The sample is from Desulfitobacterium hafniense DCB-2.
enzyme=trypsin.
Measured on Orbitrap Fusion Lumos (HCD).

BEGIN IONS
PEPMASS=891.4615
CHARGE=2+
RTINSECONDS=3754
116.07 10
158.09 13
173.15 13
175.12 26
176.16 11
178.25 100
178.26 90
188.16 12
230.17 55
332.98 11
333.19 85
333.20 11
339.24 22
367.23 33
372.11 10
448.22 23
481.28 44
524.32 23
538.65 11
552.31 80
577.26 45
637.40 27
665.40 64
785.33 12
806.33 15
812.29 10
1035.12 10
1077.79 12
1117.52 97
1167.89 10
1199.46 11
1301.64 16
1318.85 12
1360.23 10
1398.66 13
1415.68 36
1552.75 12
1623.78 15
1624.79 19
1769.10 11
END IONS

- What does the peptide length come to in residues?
  Its length is 14 residues.

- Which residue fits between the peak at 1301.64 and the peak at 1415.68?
  The spacing of 114.04 matches asparagine (N), whose residue mass is 114.04.

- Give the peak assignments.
  175.12: y1+ +R, 333.19: y3+ +SA, 448.22: y4+ +D, 577.26: y5+ +E, 806.33: y7+ +ND, 1117.52: y10+ +PTI, 1301.64: y12+ +AL, 1415.68: y13+ +N, 367.23: b1+ +[+229.1629]-H, 481.28: b2+ +N, 552.31: b3+ +A, 665.40: b4+ +L, 158.09: y1-NH3+, 1398.66: y13-NH3+, 339.24: a1+, 524.32: a3+, 637.40: a4+, 230.17: cleaved tag

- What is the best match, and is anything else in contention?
  [+229.1629]-HNALPTINDEDSAR - firm, 99%

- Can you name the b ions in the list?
  b1, b2, b3 and b4.

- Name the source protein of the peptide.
  Outer membrane efflux protein (Dhaf_4479, B8FWI2), residues 104 to 117.